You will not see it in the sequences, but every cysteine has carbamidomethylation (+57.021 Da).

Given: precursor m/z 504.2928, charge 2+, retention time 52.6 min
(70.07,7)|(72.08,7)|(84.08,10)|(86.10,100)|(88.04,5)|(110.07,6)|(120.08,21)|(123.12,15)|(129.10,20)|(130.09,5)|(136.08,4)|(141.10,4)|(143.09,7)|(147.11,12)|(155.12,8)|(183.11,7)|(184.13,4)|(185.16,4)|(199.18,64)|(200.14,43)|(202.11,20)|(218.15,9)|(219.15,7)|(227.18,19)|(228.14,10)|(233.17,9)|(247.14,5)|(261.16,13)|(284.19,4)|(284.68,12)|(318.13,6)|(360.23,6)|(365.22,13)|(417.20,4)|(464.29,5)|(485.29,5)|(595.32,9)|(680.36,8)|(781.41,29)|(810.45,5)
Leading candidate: LLTSEVFAK
How sure: firm
Modifications: none
Share of listed intensity explained: 70%
Backbone bonds with an ion: 6 of 8
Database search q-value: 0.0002
Precursor neutral mass: 1006.571 Da
Labelled peaks:
86.10	immonium L/I
199.18	a2
200.14	y2-H2O
781.41	y7
120.08	immonium F
129.10	y1-H2O
227.18	b2
365.22	y3
147.11	y1
84.08	immonium K-NH3
218.15	y2
680.36	y6
72.08	immonium V
219.15	int VF-CO
318.13	int TSE
247.14	int VF
464.29	y4
130.09	y1-NH3
417.20	int TSEV

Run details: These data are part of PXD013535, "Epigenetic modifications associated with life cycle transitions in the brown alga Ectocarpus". Organism: Ectocarpus siliculosus. Sample details: strain: Ec32; material: histones from isolated nuclei; extract: acid-extracted histones, SDS-PAGE gel band, protease digest. The peptides come from proteins digested with trypsin. The peptide ions were fragmented by HCD; the mass spectrometer was Q Exactive HF-X.